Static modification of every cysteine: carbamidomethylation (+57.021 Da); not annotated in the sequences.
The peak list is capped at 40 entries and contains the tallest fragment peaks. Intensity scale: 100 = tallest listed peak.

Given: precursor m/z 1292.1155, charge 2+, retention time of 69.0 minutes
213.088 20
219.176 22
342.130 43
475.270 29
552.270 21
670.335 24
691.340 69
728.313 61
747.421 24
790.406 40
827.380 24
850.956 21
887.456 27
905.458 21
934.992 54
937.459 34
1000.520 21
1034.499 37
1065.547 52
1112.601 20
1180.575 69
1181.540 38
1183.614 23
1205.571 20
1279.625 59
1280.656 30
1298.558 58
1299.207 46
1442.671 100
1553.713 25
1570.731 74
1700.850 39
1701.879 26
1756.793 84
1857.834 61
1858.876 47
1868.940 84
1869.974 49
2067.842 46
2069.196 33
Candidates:
1. SSPDEPLTWQYVDQFVSESGGVR	99%
Chemical formula: C114H167N29O40
Monoisotopic mass: 2582.1925 Da
Explained intensity: 40%
Bond coverage: 11 of 22
From protein: Harmonin (USH1C, Q9Y6N9)
Residues: 174-196
Order not fixed by the main ion series: S1-E5, P6-T8, S17-E18, S19-R23
Explained peaks:
475.27: y5
691.34: y7
790.41: y8
937.46: y9
1065.55: y10
1180.58: y11
1279.63: y12
1442.67: y13
1570.73: y14
1034.50: y18^2
827.38: b8
1553.71: y14-NH3
342.13: int. PDE
552.27: int. PDEPL

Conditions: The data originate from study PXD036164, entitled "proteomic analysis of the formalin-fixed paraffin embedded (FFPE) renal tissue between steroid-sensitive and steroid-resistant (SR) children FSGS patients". Sample origin: Homo sapiens. Recorded for this sample: material: kidney biopsy, formalin-fixed paraffin-embedded; clinical group: focal segmental glomerulosclerosis (children). Proteolysis was carried out with trypsin. Instrument: Q Exactive HF (fragmentation by HCD).